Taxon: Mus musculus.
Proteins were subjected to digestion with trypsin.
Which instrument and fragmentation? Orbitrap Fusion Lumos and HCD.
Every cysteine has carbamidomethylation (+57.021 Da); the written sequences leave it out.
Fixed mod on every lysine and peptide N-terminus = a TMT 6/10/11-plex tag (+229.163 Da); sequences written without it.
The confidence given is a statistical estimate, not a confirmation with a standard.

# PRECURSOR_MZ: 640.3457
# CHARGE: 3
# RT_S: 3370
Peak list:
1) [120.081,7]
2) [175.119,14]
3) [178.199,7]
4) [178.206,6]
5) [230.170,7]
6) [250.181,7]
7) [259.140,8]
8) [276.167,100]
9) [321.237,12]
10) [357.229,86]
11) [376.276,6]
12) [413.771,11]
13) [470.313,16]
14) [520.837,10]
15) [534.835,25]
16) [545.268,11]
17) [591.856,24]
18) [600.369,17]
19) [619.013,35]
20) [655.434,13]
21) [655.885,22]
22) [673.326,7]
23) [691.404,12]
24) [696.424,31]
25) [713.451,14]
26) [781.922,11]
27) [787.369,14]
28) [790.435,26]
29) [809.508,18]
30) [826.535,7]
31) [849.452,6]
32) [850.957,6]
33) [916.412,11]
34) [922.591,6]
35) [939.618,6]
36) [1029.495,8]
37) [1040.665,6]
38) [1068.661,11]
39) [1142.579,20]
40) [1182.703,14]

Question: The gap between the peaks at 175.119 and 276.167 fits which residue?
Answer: Difference 101.048, in line with threonine (T) (residue mass 101.048).

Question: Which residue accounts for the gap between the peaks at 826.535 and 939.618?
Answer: A gap of 113.083 fits leucine or isoleucine (L/I), residue mass 113.084.

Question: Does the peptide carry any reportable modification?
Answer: Yes, oxidation on M11.

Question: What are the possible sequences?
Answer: IRVDILENQAM[+15.9949]DTR
Estimated probability: 99%

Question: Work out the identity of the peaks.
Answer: 175.119 is y1 | 230.170 is intact tag | 250.181 is b2^2 | 259.140 is y2-NH3 | 276.167 is y2 | 357.229 is b4^2 | 413.771 is b5^2 | 470.313 is b6^2 | 534.835 is b7^2 | 545.268 is y5-CH4SO | 591.856 is b8^2 | 619.013 is precursor-CH4SO^3 | 655.885 is b9^2 | 673.326 is y6-CH4SO | 691.404 is b10^2 | 696.424 is b4-NH3 | 713.451 is b4 | 787.369 is y7-CH4SO | 809.508 is b5-NH3 | 826.535 is b5 | 916.412 is y8-CH4SO | 922.591 is b6-NH3 | 939.618 is b6 | 1029.495 is y9-CH4SO | 1040.665 is a7 | 1068.661 is b7 | 1142.579 is y10-CH4SO | 1182.703 is b8

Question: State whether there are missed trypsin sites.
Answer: Number missed: 1, directly after R2.

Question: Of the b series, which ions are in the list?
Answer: b2, b4, b5, b6, b7, b8, b9 and b10.

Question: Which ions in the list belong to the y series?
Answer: y1 and y2.